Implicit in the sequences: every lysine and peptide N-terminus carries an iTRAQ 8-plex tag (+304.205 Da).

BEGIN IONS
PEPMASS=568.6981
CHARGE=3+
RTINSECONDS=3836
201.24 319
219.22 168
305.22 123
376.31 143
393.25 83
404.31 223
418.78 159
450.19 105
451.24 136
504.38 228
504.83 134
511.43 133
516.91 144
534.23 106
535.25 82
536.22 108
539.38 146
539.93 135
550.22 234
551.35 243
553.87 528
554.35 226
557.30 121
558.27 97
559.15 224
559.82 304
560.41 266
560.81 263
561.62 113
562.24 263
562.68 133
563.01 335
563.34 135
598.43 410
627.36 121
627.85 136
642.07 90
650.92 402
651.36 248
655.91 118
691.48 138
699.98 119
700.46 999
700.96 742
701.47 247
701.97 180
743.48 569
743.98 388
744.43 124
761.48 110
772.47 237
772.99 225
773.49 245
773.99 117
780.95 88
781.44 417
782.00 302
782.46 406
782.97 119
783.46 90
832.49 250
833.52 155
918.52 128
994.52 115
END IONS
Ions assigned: 376.31 is a1, 404.31 is b1, 418.78 is b2^2, 451.24 is y1, 504.38 is b4^2, 553.87 is b5^2, 563.01 is precursor-18^3, 598.43 is y2, 627.36 is b6^2, 650.92 is y6^2
Peptide call: VKGNVFK, 0.95
Modified residues: only the fixed ones | Elemental formula: C58[13C]21H134N19[15N]3O18 | Share of listed intensity explained: 19% | Bond coverage: 5 of 6 | Neutral mass: 1703.072 Da | Residues whose order the peaks leave open: G3-N4

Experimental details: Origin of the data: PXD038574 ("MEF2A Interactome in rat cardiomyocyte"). In terms of species, the sample is from Rattus norvegicus. Sample details: strain: Sprague Dawley; material: primary neonatal cardiomyocytes; treatment: anti-Flag immunoprecipitation; medium: DMEM/F12 with 10% fetal bovine serum; mixed conditions: 3 Flag-MEF2A transfected and 3 non-transfected control IPs. The digest was prepared with trypsin. The fragmentation method was CID, and the measurements were made on Orbitrap Fusion. MS2 resolution: low (0.5 m/z tolerance).